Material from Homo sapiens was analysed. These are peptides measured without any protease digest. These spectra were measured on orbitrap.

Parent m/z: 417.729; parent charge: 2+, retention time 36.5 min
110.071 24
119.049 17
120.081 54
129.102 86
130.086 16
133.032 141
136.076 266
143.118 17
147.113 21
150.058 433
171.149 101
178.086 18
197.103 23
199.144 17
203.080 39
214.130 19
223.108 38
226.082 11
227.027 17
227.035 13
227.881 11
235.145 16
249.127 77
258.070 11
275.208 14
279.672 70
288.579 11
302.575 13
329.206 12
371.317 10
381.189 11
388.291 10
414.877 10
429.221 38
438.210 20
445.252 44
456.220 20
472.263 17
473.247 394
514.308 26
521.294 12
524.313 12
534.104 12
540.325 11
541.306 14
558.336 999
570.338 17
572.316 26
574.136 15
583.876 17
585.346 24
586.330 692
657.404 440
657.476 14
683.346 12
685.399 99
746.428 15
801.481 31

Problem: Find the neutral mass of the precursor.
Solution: 833.443 Da, found by subtracting 1.00728 from the m/z and multiplying the difference by 2.

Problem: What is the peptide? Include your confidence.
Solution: GRTTGIVM (confidence 95%)

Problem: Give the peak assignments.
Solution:
558.336	a6+
586.330	b6+
657.404	a7+
150.058	y1+
473.247	b5+
685.399	b7+
249.127	y2+
445.252	a5+
197.103	b2-NH3+
456.220	b5-NH3+
214.130	b2+

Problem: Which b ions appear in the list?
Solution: b2, b5, b6 and b7.

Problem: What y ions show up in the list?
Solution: y1 and y2.

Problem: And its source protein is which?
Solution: Actin, cytoplasmic 2 (ACTG1, P63261), residues 146 to 153; the same sequence is also encoded elsewhere (other genes: 7).

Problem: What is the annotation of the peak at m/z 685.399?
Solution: That's b7+ at m/z 685.399, in other words the first 7 residues (GRTTGIV), charge 1+.